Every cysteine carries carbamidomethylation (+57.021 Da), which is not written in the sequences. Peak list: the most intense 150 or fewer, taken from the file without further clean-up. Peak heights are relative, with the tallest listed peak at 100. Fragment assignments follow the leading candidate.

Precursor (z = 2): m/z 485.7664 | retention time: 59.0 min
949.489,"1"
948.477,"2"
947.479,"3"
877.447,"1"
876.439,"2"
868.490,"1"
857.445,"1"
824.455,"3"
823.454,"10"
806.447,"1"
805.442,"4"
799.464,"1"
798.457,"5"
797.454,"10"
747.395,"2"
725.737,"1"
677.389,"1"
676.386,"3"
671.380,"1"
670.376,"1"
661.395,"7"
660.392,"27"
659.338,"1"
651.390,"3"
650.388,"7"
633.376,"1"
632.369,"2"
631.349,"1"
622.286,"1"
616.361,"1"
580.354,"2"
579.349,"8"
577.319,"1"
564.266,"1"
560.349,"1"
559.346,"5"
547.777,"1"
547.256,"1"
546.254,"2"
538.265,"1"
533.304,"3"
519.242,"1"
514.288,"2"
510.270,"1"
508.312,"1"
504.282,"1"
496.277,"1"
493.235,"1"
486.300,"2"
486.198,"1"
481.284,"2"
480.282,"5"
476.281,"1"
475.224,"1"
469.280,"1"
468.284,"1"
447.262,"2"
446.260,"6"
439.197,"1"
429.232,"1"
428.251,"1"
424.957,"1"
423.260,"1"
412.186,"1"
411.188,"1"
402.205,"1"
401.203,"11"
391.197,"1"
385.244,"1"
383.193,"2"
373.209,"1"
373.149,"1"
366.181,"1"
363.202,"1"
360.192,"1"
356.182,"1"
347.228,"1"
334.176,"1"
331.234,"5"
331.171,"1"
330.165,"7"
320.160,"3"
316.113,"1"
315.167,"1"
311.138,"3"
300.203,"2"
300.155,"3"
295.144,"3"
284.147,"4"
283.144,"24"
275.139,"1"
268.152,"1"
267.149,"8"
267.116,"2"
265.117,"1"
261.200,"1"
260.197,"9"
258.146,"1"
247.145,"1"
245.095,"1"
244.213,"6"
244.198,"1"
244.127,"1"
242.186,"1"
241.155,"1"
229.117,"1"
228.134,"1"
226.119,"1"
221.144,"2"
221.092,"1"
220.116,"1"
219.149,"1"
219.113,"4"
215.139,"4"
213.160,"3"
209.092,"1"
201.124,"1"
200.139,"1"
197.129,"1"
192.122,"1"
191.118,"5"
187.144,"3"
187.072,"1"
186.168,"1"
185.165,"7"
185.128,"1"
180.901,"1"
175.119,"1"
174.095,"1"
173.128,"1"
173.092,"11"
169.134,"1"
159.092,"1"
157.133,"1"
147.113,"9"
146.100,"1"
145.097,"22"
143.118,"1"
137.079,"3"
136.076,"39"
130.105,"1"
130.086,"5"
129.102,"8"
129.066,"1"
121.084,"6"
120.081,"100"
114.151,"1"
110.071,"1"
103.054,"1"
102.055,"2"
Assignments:
120.081 F immonium
121.084 F immonium isotope
129.102 y1-H2O+
130.086 y1-NH3+
130.105 y1-H2O+ isotope
136.076 Y immonium
137.079 Y immonium isotope
147.113 y1+
157.133 int(AI-CO)
185.128 int(AI)
187.072 int(DA)
187.144 int(TI-CO)
197.129 int(TI-H2O)
201.124 int(ID-CO)
215.139 int(TI)
229.117 int(ID)
242.186 y2-H2O+
260.197 y2+
261.200 y2+ isotope
265.117 int(YT)
283.144 a2+
284.147 a2+ isotope
300.155 int(IDA)
311.138 b2+
330.165 int(TID)
331.171 int(TID) isotope
331.234 y3+
401.203 int(TIDA)
402.205 int(TIDA) isotope
412.186 b3+
428.251 y4-H2O+
429.232 y4-NH3+
446.260 y4+
447.262 y4+ isotope
559.346 y5+
560.349 y5+ isotope
622.286 b5-H2O+
660.392 y6+
661.395 y6+ isotope
805.442 y7-H2O+
806.447 y7-H2O+ isotope
823.454 y7+
824.455 y7+ isotope
Interpretation: FYTIDAIK, probability 99%
Precursor mass error: +1.1 ppm; Protein match: pyruvate dehydrogenase (NADP(+)) (EHI_051060, C4LTX6); Measured neutral mass: 969.518 Da

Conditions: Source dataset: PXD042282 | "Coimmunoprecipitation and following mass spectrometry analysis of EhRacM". organism=Entamoeba histolytica HM-1:IMSS. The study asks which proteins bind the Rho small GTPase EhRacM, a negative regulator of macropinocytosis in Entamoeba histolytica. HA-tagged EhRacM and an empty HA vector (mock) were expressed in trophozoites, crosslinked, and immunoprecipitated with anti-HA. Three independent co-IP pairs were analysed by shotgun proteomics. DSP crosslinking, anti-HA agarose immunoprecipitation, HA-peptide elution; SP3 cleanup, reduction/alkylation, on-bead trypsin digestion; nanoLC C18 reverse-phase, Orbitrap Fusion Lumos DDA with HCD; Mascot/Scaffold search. Experimental condition: strain: HM-1:IMSS; material: trophozoites; genotype: empty vector (pEhEx-HA mock); treatment: DSP crosslinking; medium: BIS medium; extract: anti-HA co-immunoprecipitation eluate. Proteins were digested with trypsin. Run on Orbitrap Fusion Lumos.